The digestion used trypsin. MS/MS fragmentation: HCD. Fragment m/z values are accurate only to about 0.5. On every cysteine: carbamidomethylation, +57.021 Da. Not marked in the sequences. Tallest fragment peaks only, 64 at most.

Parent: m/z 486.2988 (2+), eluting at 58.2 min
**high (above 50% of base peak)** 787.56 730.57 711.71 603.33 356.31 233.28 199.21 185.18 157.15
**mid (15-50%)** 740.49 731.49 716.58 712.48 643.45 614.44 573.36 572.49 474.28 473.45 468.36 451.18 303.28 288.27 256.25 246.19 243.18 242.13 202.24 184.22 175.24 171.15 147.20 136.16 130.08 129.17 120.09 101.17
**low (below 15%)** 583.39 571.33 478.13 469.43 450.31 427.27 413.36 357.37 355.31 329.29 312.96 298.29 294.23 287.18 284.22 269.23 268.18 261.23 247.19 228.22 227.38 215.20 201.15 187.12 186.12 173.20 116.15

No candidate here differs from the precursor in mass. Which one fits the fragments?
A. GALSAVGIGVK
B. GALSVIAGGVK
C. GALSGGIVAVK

A
Counting the matched b and y ions gives 11 for A, 8 for B and 7 for C.

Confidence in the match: 0.99
Assigned peaks:
- a2, 101.17
- b2, 129.17
- y1, 147.20
- b3, 242.13
- y2, 246.19
- y3, 303.28
- b4, 329.29
- y5, 473.45
- y6, 572.49
- y6 iso1, 573.36
- y7, 643.45
- y8, 730.57
- y8 iso1, 731.49